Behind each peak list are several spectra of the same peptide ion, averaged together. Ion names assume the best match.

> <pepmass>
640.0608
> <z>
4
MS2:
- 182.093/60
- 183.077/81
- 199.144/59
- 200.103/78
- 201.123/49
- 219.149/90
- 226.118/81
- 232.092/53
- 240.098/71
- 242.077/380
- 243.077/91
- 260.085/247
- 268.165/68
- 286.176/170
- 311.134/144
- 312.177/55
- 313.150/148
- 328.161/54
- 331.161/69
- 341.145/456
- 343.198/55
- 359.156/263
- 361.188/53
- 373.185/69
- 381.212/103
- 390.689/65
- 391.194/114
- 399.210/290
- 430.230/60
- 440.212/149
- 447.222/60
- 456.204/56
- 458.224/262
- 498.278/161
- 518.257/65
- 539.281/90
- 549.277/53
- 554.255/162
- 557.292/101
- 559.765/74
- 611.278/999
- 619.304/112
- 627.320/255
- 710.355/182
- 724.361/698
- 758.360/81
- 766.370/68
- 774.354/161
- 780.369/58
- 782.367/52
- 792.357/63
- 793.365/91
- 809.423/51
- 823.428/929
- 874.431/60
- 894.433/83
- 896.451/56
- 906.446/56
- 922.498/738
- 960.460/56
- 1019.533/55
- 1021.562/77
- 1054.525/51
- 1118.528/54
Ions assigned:
* 312.177 = y2
* 399.210 = y3
* 498.278 = y4
* 627.320 = y5
* 774.354 = y6
* 960.460 = y8
* 1118.528 = y10
* 559.765 = y10^2
* 200.103 = b2
* 328.161 = b3
* 710.355 = y6-CH4SO
* 809.423 = y7-CH4SO
* 896.451 = y8-CH4SO
* 1054.525 = y10-CH4SO
* 182.093 = b2-H2O
* 183.077 = b2-NH3
* 311.134 = b3-NH3
Sequence: QAQQELRDWNGLGTSVM(+15.99)EVSHR
Assignment confidence: high, 99%
Monoisotopic mass: 2556.2139 Da
Matched intensity: 19%
Backbone bonds with an ion: 9 of 21
Taxon: Escherichia coli
Order not fixed by the main ion series: Q1-A2, Q4-L12, G13-T14, S15-V16, H21-R22

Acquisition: Sample origin: Escherichia coli. Precursors were fragmented using HCD.